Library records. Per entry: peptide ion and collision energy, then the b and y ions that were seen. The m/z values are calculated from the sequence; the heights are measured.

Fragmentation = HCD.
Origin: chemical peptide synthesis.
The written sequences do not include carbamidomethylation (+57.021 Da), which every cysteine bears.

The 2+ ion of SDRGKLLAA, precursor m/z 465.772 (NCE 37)
161.092, 78 y2
203.066, 7 b2
272.646, 9 b5(2+)
274.176, 6 y3
329.188, 62 b6(2+)
359.167, 19 b3
364.742, 4 y7(2+)
385.730, 39 b7(2+)
416.189, 9 b4
421.248, 12 b8(2+)
544.284, 100 b5
657.368, 94 b6
770.452, 29 b7
841.489, 3 b8

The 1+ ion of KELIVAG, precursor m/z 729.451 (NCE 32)
246.145, 12 y3
258.145, 63 b2
371.229, 100 b3
484.313, 96 b4
583.381, 69 b5
654.419, 35 b6

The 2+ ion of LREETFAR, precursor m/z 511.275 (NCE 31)
175.119, 100 y1
246.156, 9 y2
270.192, 15 b2
393.224, 23 y3
399.235, 8 b3
424.219, 5 b7(2+)
454.733, 16 y7(2+)
494.272, 51 y4
528.278, 27 b4
623.315, 21 y5
629.325, 26 b5
752.357, 74 y6
776.394, 48 b6
847.431, 50 b7

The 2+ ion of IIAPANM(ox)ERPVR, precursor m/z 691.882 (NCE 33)
175.119, 62 y1
227.175, 100 b2
298.213, 27 b3
371.240, 47 y3
459.235, 3 y7(2+)
527.341, 42 y4
543.280, 61 y9(2+)
578.798, 43 y10(2+)
635.340, 11 y11(2+)
656.384, 5 y5
856.423, 5 b8
917.462, 4 y7
1012.524, 5 b9
1085.552, 12 y9
1156.589, 6 y10
1208.646, 7 b11

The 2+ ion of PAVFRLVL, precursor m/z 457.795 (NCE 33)
132.102, 4 y1
169.097, 41 b2
231.170, 2 y2
268.166, 5 b3
286.171, 9 b5(2+)
342.713, 11 b6(2+)
392.247, 4 b7(2+)
500.355, 5 y4
571.335, 4 b5
647.424, 35 y5
684.419, 8 b6
746.492, 75 y6
783.488, 4 b7
817.529, 100 y7